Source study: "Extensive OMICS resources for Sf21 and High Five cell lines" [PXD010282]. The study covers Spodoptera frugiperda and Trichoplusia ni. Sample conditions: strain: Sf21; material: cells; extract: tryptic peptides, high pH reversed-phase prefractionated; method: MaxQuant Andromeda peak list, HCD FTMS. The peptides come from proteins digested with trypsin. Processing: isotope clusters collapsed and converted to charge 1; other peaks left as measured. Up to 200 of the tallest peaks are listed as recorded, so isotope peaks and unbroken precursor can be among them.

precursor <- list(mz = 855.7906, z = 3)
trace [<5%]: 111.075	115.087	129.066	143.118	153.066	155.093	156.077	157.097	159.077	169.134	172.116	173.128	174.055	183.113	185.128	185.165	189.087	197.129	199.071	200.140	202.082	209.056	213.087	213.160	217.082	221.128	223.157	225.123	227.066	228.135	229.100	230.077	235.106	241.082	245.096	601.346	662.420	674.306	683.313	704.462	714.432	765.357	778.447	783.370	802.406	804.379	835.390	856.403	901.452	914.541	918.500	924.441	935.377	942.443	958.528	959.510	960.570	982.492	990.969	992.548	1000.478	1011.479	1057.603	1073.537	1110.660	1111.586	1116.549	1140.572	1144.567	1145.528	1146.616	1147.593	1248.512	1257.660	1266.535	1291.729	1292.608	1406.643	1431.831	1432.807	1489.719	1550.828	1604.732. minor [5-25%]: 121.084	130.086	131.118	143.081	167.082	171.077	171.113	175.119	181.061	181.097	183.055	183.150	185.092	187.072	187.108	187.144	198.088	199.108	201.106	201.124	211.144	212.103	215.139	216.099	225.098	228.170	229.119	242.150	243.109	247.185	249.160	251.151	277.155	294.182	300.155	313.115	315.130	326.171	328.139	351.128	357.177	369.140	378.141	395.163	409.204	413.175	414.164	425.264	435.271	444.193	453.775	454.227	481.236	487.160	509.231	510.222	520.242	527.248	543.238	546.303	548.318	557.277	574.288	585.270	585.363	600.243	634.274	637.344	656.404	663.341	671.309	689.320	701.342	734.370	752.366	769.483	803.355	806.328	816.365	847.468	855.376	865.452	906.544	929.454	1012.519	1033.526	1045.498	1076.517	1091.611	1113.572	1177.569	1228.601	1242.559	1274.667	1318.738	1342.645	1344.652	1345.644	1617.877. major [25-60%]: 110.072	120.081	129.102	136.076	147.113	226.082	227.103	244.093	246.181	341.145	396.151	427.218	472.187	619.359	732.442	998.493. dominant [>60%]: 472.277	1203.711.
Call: QNSTLYLQDALDPSIHLAIPEVK
Reliability: 90%
Chemical formula: C115H185N29O37; Calculated mass: 2564.3486 Da; Share of listed intensity explained: 35%; Backbone bonds with an ion: 12 of 22; Protein: Serine/threonine-protein phosphatase 2A activator (LOC118262483, A0A9R0EF00)
Assigned peaks: 110.072 immonium H, 111.075 immonium H M+1, 129.102 y1-H2O, 130.086 y1-NH3, 136.076 immonium Y, 147.113 y1, 225.098 b2-H2O, 226.082 b2-NH3, 228.170 y2-H2O, 243.109 b2, 246.181 y2, 247.185 y2 M+1, 300.155 internal DAL, 313.115 b3-NH3, 315.130 internal QDA, 326.171 internal LDP, 357.177 internal LQD, 413.175 b4-H2O, 414.164 b4-NH3, 435.271 internal IHLA, 453.775 y8(2+), 472.277 y4, 520.242 internal YLQD, 527.248 b5-NH3, 548.318 internal PSIHL, 585.363 y5, 619.359 internal PSIHLA, 656.404 y6, 689.320 b6-H2O, 769.483 y7, 802.406 b7-H2O, 906.544 y8, 982.492 b18-NH3(2+), 1045.498 b9-H2O, 1203.711 y11, 1318.738 y12, 1344.652 b12-H2O, 1345.644 b12-H2O M+1, 1431.831 y13, 1617.877 y15